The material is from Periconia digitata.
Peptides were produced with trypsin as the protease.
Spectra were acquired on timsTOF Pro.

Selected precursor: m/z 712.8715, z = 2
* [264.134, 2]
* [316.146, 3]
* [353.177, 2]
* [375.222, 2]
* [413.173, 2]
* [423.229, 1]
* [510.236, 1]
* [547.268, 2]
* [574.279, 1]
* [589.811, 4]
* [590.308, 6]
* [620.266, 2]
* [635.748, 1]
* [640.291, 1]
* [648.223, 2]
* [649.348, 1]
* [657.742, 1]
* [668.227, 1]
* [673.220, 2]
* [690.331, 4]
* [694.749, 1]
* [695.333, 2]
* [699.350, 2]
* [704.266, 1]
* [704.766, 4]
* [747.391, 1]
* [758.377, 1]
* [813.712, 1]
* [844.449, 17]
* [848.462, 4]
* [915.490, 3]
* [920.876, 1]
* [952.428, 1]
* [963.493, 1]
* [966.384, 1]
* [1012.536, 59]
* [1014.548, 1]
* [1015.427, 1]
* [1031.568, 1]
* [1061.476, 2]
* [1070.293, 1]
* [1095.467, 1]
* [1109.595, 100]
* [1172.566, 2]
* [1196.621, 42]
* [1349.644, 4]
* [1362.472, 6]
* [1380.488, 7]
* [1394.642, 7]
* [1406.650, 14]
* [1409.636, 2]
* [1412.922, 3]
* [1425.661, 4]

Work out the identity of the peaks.
b3 (316.146), SPPA internal (353.177), y3 (375.222), y11-18(2+) (589.811), y11-17(2+) (590.308), y6 (747.391), y7 (844.449), y8 (915.490), b9 (963.493), y9 (1012.536), y10 (1109.595), y11 (1196.621)

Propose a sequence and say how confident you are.
VESPPAPVWSLDK - 99%

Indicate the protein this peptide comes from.
3-isopropylmalate dehydrogenase (PDIGIT_LOCUS9710, A0A9W4XT36), residues 178 to 190.